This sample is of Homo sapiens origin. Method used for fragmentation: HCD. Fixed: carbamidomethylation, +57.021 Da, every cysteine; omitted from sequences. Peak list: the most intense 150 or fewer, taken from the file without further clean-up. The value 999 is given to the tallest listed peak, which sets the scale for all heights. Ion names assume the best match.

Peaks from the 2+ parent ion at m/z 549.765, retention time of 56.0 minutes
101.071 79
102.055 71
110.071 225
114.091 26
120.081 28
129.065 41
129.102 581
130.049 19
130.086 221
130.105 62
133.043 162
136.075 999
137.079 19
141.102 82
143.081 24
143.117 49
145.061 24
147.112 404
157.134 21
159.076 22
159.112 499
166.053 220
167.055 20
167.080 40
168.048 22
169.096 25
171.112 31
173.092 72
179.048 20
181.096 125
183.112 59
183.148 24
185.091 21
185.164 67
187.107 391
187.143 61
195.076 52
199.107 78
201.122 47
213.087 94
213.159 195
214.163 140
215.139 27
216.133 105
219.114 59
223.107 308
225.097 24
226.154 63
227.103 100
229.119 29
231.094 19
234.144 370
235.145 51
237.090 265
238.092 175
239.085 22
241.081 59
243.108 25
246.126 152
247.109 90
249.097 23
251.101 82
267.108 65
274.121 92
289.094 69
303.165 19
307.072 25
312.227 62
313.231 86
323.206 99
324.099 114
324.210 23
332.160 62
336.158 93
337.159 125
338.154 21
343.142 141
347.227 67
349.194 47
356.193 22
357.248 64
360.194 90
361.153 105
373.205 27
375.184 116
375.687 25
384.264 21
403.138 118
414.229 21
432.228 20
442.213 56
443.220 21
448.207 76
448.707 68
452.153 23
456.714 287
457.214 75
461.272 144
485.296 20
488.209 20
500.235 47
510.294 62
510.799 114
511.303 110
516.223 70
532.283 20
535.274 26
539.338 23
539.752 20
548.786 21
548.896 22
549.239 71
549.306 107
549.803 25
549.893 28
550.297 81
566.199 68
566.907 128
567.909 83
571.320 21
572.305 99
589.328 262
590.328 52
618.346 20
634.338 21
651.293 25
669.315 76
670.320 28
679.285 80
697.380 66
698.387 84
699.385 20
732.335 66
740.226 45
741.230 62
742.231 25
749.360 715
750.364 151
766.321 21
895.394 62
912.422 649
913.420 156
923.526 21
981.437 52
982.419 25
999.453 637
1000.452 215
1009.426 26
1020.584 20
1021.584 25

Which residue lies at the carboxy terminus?
K, lysine.

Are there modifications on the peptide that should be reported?
No, there is none to report.

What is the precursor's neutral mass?
The neutral mass is 1097.515 Da, from (m/z − 1.00728) × 2.

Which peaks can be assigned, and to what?
immonium Y = 136.075, y6 = 749.360, y7 = 912.422, y8 = 999.453, y1-H2O = 129.102, a2 = 159.112, y1 = 147.112, b2 = 187.107, y2 = 234.144, internal SY-CO = 223.107, y7++ = 456.714, y5 = 589.328, y1-NH3 = 130.086, y8 iso1 = 1000.452, immonium C(cam) = 133.043, y7 iso1 = 913.420, y6 iso1 = 750.364, y4 = 461.272, internal CQN = 403.138, y6++ = 375.184, internal YC = 324.099, y2-H2O = 216.133, y5-NH3 = 572.305, internal SY = 251.101, immonium Q = 101.071, y7-NH3++ = 448.207, y7++ iso1 = 457.214, internal CQNI = 516.223, internal CQ = 289.094, y7-NH3++ iso1 = 448.707, internal YCQN = 566.199, y3 = 347.227, y6-NH3 = 732.335, b3-H2O = 332.160, y7-NH3 = 895.394, y1-H2O iso1 = 130.105, internal IS-H2O = 183.112, y8-H2O = 981.437, y5 iso1 = 590.328, internal IS = 201.122, y8++ = 500.235, internal QN = 243.108, y8-NH3 = 982.419, y6++ iso1 = 375.687, b2-H2O = 169.096, internal QNI = 356.193, y5-H2O = 571.320, internal QNIS = 443.220, immonium Y iso1 = 137.079

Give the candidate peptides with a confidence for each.
  VSYCQNISK 99%